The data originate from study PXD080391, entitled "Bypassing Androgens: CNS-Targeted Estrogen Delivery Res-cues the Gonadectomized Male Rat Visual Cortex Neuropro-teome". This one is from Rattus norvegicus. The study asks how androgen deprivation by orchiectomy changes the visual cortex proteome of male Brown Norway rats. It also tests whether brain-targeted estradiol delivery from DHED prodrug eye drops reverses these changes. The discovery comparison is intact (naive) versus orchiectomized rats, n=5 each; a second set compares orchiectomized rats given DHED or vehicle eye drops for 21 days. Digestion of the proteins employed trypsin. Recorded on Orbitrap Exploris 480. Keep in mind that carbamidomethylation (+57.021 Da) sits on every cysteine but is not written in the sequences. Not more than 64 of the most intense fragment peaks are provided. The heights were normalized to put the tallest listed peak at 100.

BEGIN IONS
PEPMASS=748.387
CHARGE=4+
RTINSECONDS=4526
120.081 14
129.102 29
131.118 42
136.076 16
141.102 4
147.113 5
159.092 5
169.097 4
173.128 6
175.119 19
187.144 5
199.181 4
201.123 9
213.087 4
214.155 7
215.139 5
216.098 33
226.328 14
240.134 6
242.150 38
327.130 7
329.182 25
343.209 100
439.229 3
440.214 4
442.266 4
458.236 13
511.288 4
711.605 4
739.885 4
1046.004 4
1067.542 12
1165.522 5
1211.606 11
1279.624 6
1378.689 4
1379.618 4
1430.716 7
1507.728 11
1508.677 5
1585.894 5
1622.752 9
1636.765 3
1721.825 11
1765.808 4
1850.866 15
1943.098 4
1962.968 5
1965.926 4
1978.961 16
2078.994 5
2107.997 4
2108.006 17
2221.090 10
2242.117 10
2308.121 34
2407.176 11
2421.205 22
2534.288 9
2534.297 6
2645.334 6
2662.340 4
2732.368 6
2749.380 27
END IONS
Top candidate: LQSQLLSIEKEVDEYKNFRPDDPAR (firm)
Mods: none
Calculated mass: 2989.5145 Da
Matched intensity: 68%
Bonds covered: 16 of 24
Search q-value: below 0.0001
Protein's organism: Rattus norvegicus
Precursor neutral mass: 2989.519 Da
Stretches of unproven order: L1-Q2, Y15-D21, P23-A24
Identified fragments: 120.081: imm. F, 136.076: imm. Y, 141.102: internal PA-28, 169.097: internal PA, 173.128: internal LS-28, 175.119: y(1), 201.123: internal LS, 213.087: internal PD, 214.155: a(2), 216.098: internal QS, 242.150: b(2), 329.182: b(3), 343.209: y(3), 439.229: b(4)-18, 440.214: b(4)-17, 442.266: internal SQLL, 458.236: y(4), 1378.689: y(11), 1430.716: y(24)-17^2, 1507.728: y(12), 1622.752: y(13), 1721.825: y(14), 1850.866: y(15), 1978.961: y(16), 2108.006: y(17), 2221.090: y(18), 2308.121: y(19), 2421.205: y(20), 2534.288: y(21), 2645.334: y(22)-17, 2662.340: y(22), 2732.368: y(23)-17, 2749.380: y(23)